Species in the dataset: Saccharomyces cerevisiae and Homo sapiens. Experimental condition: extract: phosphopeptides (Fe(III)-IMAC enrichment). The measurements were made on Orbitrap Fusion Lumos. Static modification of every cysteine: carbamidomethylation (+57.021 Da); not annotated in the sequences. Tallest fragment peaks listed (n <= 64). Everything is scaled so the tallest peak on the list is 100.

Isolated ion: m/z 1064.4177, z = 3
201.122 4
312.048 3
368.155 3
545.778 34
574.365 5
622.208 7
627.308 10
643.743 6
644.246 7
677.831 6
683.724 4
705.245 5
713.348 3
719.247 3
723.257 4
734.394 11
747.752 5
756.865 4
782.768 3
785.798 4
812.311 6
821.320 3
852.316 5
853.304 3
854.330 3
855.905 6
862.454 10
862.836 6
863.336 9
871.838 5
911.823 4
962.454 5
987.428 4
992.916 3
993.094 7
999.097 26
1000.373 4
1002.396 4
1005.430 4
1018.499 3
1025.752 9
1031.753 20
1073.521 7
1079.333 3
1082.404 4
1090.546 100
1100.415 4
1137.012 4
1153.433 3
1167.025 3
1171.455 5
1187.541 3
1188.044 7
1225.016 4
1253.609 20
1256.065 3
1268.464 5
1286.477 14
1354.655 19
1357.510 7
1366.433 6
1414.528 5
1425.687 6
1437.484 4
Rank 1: (+42.01)-S(+79.97)DEEHTFETADAGS(+79.97)SATYPMQCSALRK
Match probability: 70%
Other candidates: (+42.01)-S(+79.97)DEEHTFETADAGSS(+79.97)ATYPMQCSALRK (confidence 20%)
Precursor neutral mass: 3190.231 Da
Interpreted peaks for the leading candidate:
- y5, 574.365
- y6, 734.394
- y7, 862.454
- y9, 1090.546
- y9++, 545.778
- y10, 1253.609
- y10++, 627.308
- y11, 1354.655
- y11++, 677.831
- y12, 1425.687
- y12++, 713.348
- y13++, 756.865
- y9-NH3, 1073.521
- y21-H3PO4++, 1137.012
- y22-H3PO4++, 1187.541
- y23-H3PO4++, 1256.065
- b5-H3PO4, 622.208
- b6-H3PO4, 723.257
- b8-H2O, 1079.333
- b9-H3PO4, 1100.415
- b10-H3PO4, 1171.455
- b11-H3PO4, 1286.477
- b11-H2O, 1366.433
- b11-H3PO4++, 643.743
- b11-H2O++, 683.724
- b12-H3PO4, 1357.510
- b12-H2O, 1437.484
- b12-H2O++, 719.247
- b13-H3PO4, 1414.528
- b13-H2O++, 747.752
- precursor-H3PO4+++, 1031.753
- int EHT, 368.155
- b11-H3PO4++ isotope, 644.246
- y22-H3PO4++ isotope, 1188.044